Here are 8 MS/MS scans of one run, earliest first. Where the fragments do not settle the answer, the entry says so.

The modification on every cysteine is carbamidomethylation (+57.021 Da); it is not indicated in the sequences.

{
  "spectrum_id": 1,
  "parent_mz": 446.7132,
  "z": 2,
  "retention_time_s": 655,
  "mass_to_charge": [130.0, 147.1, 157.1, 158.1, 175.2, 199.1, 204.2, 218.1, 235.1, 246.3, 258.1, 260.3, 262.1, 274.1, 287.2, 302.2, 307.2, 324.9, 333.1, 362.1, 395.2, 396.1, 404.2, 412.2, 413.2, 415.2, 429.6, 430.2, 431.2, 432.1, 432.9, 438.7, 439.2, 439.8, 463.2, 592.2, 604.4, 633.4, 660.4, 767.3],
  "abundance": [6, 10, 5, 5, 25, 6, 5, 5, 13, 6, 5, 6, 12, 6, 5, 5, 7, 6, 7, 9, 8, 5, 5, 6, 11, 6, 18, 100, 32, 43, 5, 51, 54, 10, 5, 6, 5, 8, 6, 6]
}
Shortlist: no peptide assigned

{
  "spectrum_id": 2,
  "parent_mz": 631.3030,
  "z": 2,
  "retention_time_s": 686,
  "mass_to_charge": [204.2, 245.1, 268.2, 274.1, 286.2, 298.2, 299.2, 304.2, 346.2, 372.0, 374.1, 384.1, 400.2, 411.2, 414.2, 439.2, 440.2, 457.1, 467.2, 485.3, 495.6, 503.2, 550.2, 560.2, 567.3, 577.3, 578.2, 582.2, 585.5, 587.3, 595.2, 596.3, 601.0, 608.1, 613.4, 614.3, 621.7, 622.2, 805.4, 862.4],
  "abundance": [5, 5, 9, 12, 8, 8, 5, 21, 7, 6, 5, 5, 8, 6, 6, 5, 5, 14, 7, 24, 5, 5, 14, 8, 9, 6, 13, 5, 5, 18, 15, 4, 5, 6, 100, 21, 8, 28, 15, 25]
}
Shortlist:
#1 AAEGAGPSASSTGAK: 0.95
PTMs: none
Peak annotations: 400.2 is b5; 439.2 is b6-H2O; 440.2 is b6-NH3; 457.1 is b6; 467.2 is y11 2+; 550.2 is y6; 560.2 is y13 2+; 622.2 is precursor-H2O 2+; 805.4 is y9; 862.4 is y10

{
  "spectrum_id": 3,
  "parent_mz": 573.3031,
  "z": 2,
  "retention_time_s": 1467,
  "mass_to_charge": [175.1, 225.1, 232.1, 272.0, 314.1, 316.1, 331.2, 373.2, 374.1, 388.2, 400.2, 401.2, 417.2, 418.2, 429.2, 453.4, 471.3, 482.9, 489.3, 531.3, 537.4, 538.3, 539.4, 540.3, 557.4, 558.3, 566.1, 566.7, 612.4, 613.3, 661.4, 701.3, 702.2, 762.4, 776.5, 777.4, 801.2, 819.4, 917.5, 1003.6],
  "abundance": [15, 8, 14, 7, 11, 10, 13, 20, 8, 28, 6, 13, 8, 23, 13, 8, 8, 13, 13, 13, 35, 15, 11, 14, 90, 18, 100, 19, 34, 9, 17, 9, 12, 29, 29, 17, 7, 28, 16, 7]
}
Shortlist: unidentified

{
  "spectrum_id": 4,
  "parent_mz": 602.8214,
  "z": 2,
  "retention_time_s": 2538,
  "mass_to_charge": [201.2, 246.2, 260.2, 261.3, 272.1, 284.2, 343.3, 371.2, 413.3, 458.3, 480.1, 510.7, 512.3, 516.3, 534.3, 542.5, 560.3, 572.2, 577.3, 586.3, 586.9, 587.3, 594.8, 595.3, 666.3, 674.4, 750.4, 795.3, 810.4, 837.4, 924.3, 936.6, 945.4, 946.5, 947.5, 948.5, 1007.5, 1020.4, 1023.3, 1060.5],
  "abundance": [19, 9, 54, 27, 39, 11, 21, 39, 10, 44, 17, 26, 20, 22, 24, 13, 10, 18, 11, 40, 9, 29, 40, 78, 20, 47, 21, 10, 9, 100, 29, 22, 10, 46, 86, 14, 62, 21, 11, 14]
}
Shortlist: not identified

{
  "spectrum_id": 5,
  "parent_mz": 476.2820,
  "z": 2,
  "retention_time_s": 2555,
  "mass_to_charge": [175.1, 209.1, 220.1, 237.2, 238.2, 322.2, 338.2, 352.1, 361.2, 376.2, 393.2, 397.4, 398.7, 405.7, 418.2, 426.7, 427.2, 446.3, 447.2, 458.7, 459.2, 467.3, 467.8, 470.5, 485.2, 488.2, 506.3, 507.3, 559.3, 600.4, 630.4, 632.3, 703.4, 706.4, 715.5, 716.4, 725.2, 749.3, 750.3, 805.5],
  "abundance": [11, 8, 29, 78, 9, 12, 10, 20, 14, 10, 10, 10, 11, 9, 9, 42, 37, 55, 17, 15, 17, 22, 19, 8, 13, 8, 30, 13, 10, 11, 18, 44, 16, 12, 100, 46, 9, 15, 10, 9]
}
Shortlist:
#1 VHDIAGLVK: 0.95
PTMs: none
Peak annotations: 209.1 is a2; 237.2 is b2; 352.1 is b3; 426.7 is y8 2+; 467.3 is precursor-H2O 2+; 600.4 is y6; 706.4 is b7; 715.5 is y7; 716.4 is y7 isotope; 805.5 is b8

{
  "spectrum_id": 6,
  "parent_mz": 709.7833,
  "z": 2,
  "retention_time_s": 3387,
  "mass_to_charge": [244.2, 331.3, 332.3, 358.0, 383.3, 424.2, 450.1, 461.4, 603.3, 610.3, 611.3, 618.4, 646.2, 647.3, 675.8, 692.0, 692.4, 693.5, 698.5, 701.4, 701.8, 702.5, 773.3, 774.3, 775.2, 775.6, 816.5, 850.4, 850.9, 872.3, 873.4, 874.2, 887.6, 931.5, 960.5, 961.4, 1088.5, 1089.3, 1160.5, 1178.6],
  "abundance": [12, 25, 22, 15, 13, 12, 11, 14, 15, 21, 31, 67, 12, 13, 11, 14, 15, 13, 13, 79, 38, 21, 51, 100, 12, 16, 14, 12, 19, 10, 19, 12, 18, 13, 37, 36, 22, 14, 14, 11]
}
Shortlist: no reliable match

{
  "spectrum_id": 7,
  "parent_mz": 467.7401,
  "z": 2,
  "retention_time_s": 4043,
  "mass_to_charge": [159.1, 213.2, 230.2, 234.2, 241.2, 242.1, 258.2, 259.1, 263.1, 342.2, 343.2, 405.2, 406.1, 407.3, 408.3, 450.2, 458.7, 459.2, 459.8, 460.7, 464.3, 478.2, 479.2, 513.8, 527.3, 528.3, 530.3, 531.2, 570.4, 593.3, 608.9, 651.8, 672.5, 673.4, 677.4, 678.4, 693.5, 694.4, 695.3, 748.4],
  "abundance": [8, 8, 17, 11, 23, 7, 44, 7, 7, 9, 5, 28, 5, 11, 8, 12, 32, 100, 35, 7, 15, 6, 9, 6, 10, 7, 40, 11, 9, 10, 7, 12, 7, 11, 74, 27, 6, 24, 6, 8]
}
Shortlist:
#1 WAFPAGASK: 0.70
#2 something else: 0.30
Peak annotations: 230.2 is a2; 234.2 is y2; 241.2 is b2-NH3; 258.2 is b2; 405.2 is b3; 406.1 is b3 isotope; 459.2 is precursor-H2O 2+; 530.3 is y6; 531.2 is y6 isotope; 673.4 is a7; 677.4 is y7; 678.4 is y7 isotope; 748.4 is y8

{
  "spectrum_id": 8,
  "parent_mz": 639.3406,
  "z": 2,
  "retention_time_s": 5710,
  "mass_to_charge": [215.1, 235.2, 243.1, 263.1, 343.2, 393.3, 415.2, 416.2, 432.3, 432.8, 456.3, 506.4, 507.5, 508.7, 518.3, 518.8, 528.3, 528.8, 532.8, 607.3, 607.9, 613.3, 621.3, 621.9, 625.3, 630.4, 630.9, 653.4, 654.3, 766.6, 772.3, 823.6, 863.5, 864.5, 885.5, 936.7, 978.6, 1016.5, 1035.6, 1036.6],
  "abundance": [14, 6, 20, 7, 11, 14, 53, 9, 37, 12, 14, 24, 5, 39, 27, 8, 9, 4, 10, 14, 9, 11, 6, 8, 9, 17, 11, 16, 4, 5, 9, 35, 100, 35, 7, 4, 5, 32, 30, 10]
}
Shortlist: no peptide assigned

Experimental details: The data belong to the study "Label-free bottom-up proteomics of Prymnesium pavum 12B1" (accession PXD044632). Sample origin: Prymnesium parvum. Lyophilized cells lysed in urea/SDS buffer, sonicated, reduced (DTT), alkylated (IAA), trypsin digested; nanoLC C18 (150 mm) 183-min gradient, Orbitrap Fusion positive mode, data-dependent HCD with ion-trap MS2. Conditions of this sample: strain: 12B1; material: lyophilized cell pellet; extract: tryptic peptides (urea/SDS lysate). Proteolysis was carried out with trypsin. The peptide ions were fragmented by CID; the mass spectrometer was Orbitrap Fusion. Expect fragment mass errors of up to 0.5 m/z.